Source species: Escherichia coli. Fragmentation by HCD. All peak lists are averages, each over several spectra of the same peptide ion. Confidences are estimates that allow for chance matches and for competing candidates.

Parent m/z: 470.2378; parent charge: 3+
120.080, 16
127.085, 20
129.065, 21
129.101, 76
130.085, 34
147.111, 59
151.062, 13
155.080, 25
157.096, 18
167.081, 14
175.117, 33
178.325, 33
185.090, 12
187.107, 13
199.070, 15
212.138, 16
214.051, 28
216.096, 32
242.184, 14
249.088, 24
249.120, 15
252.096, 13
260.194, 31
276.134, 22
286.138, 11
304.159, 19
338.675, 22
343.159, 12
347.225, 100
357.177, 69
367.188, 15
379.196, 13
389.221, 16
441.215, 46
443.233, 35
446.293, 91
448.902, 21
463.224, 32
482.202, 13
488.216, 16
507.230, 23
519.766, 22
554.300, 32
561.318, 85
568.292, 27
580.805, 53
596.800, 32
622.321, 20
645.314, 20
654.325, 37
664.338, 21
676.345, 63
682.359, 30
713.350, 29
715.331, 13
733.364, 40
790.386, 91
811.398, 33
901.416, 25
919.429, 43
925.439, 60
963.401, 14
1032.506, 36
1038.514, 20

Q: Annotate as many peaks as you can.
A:
147.111,y1 +K
260.194,y2 +L
347.225,y3 +S
446.293,y4 +V
561.318,y5 +D
790.386,y8 +GGN(deam)
919.429,y9 +E
1032.506,y10 +L
580.805,y11(2+) +K
654.325,y12(2+) +M(ox)
249.088,b2 +TM(ox)
963.401,b9
482.202,b9(2+)
129.101,y1-H2O
130.085,y1-NH3
242.184,y2-H2O
901.416,y9-H2O
622.321,y12-CH4SO(2+)
645.314,y12-H2O(2+)
185.090,b2-CH4SO
715.331,b7-H2O
448.902,precursor-CH4SO(3+)
187.107,int. VS
276.134,int. M(ox)K
357.177,int. LEGG
389.221,int. M(ox)KL

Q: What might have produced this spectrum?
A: TM(ox)KLEGGN(deam)DVSLK
Certainty: 0.99

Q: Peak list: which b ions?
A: b2 and b9.

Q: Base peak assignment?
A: Identity of m/z 347.225: y3 - the last 3 residues (SLK), charge 1+.